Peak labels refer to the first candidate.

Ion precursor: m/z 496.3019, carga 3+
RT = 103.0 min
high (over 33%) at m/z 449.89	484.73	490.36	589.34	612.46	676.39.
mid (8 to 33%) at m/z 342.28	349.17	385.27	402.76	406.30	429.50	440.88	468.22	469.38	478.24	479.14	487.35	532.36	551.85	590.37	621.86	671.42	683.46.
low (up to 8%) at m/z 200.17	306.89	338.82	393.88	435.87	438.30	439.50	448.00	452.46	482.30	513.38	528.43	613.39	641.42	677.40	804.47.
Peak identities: 385.27 y3, 532.36 y4, 589.34 y5, 676.39 y6, 338.82 y6(2+), 804.47 y7, 402.76 y7(2+), 438.30 y8(2+), 513.38 b3, 612.46 b4, 683.46 b5, 342.28 b5(2+), 406.30 b6(2+), 449.89 b7(2+), 478.24 b8(2+), 551.85 b9(2+), 393.88 y7-H2O(2+), 440.88 b7-H2O(2+), 469.38 b8-H2O(2+), 490.36 precursor-H2O(3+), 590.37 y5 isotope, 613.39 b4 isotope, 677.40 y6 isotope
Peptide matches:
1. [+229.1629]-LVAVAQSGFPLR 99%
Formula: C66[13C]4H116N17[15N]O17
Calculated monoisotopic mass: 1485.8870 Da
Mass error: -2.1 ppm
Cleavages seen: 7 of 11
Protein: RalBP1-associated Eps domain-containing protein 1 (REPS1, Q96D71)
Location: 75-86
Protein's organism: Homo sapiens

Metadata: Sample source (organism): Homo sapiens. Cleavage enzyme: trypsin. Tandem mass spectra were obtained on Orbitrap Fusion Lumos by means of CID fragmentation. Low-resolution MS/MS; allow 0.5 m/z on fragment masses.